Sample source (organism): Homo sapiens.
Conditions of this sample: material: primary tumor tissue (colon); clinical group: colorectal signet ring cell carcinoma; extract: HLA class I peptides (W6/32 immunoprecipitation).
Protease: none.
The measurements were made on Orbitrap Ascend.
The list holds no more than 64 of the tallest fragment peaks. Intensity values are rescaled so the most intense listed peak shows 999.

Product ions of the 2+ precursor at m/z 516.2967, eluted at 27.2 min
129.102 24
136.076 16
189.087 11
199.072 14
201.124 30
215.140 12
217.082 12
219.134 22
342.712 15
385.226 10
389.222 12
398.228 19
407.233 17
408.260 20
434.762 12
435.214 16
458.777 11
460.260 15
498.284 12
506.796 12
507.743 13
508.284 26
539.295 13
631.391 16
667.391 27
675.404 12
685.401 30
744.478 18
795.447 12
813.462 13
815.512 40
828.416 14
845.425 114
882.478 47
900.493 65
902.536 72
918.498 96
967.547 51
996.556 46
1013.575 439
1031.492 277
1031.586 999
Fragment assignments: y2 +SL (219.13), y5 +RKQ (631.39), y6 +L (744.48), y7 +A (815.51), y7 2+ (408.26), y8 +S (902.54), b2 +ES (217.08), b6 (685.40), b7 +Q (813.46), b7 2+ (407.23), b8 +S (900.49), y2-H2O (201.12), b2-H2O (199.07), b5-H2O (539.30), b6-H2O (667.39), b7-H2O (795.45), b7-H2O 2+ (398.23), b8-H2O (882.48), a2 (189.09), precursor (1031.59)
Putative peptide: ESALRKQSL, probability 99%
Mods: none; Calculated mass: 1030.5771 Da; Precursor error: +1.7 ppm; Explained intensity: 54%; Bonds covered: 7 of 8; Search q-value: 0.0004; Protein match: Transforming acidic coiled-coil-containing protein 3 (TACC3, Q9Y6A5); Order taken from the database: R5-K6